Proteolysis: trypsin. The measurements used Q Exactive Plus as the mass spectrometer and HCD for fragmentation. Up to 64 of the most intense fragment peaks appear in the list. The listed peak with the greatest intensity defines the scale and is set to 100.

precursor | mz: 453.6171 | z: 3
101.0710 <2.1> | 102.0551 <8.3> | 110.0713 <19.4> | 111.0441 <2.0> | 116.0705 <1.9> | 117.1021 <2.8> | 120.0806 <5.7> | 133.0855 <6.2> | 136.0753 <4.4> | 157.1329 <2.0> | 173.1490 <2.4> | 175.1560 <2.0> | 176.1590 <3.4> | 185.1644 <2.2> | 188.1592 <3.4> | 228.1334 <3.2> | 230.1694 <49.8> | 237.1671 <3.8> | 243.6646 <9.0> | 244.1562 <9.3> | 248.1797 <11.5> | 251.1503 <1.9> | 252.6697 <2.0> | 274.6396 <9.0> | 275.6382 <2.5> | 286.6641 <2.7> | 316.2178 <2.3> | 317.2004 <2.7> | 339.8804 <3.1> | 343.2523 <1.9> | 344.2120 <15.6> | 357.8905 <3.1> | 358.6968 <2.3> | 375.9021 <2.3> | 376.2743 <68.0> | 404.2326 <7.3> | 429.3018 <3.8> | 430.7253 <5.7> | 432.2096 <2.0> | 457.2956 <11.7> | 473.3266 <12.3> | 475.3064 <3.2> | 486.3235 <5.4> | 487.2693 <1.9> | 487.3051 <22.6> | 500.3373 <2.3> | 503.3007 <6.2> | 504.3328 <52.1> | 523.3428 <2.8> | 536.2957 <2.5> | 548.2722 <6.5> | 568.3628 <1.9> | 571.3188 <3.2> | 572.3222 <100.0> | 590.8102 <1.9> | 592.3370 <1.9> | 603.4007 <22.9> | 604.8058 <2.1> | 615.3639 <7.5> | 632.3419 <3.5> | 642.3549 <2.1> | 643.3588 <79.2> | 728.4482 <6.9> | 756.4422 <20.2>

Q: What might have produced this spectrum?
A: [TMT6plex]-NLN[Deamidated]AIVQK[TMT6plex], near certain

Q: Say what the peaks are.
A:
- immonium Q, 101.0710
- VQ internal, 228.1334
- cleaved tag, 230.1694
- y2-NH3++, 244.1562
- y2++, 252.6697
- a1, 316.2178
- b1, 344.2120
- y1, 376.2743
- a2, 429.3018
- b2, 457.2956
- y2-H2O, 486.3235
- y2-NH3, 487.3051
- y2, 504.3328
- b3, 572.3222
- y3, 603.4007
- a4, 615.3639
- b4, 643.3588
- a5, 728.4482
- b5, 756.4422

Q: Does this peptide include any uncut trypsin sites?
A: No site was missed.

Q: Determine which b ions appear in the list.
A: b1, b2, b3, b4 and b5.